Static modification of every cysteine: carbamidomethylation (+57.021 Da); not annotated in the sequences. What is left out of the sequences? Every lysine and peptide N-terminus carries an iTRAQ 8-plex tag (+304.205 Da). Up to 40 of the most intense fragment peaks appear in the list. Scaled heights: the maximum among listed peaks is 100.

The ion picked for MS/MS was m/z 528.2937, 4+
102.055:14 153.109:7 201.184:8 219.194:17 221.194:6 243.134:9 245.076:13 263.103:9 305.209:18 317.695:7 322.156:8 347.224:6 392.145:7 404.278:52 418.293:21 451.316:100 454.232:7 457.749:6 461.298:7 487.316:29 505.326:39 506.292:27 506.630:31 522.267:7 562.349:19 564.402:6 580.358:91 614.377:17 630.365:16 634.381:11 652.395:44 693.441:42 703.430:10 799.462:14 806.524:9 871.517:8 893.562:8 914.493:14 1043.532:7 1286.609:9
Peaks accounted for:
immonium E 102.055
int LE 243.134
int DE 245.076
int FD 263.103
intact tag 305.209
y3++ 347.224
int FDE 392.145
b1 404.278
y1 451.316
b2-H2O 487.316
b2 505.326
y2-H2O 562.349
y2 580.358
b3-H2O 634.381
b3 652.395
y3 693.441
b4 799.462
y4 806.524
y5 893.562
b5 914.493
b6 1043.532
b9-H2O 1286.609
Proposed sequence: VTFFDESSSLLEK
Probability: 0.99
Other contenders: nothing close
Formula: C82[13C]14H152N20[15N]2O30
Monoisotopic mass: 2109.1455 Da
Error: +0.1 ppm
Matched intensity: 72%
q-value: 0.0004
Protein match: Glucosidase 2 subunit beta (PHATR_54169, B5Y4U7)
Residues: 414-426
Observed mass: 2109.146 Da
Residues the ladder does not order: none

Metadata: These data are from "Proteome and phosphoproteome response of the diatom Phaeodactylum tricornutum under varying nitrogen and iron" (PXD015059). Sample species: Phaeodactylum tricornutum. Sample conditions: material: cells. The peptides result from digestion with trypsin. Run on LTQ Orbitrap Velos.